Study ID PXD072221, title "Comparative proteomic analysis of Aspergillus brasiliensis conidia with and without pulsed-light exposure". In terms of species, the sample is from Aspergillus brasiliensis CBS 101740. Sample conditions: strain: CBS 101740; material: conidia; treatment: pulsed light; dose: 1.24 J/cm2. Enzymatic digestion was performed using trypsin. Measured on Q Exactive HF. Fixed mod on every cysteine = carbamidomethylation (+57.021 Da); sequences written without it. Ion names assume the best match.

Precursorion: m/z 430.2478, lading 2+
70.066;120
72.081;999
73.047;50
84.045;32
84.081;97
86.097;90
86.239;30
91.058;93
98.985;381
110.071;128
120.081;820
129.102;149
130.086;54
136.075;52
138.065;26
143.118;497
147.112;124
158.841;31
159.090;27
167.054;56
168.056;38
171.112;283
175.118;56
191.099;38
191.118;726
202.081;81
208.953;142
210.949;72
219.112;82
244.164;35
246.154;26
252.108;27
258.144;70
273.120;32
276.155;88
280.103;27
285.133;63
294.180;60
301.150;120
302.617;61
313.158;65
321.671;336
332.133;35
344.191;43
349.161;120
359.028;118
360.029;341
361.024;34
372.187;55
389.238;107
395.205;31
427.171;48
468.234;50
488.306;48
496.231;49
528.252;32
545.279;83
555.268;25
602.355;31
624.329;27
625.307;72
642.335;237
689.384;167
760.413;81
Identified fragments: y1 147.112, y2 276.155, y3 389.238, y4 488.306, y5 602.355, y6 689.384, y7 760.413, b2 171.112, b3 258.144, b4 372.187, y1-H2O 129.102, y1-NH3 130.086, a2 143.118, a4 344.191, internal ASN 273.120, internal SNV 301.150, V immonium 72.081, E-H2O immonium 84.045, K-NH3 immonium 84.081, L/I immonium 86.097
Putative peptide: VASNVLEK
ID confidence: 99%
Modifications: none; Formula: C37H66N10O13; Monoisotopic mass: 858.4811 Da; Explained intensity: 39%; From protein: BTB domain transcription factor (ASPBRDRAFT_178093, A0A1L9UKB6); Species: Aspergillus brasiliensis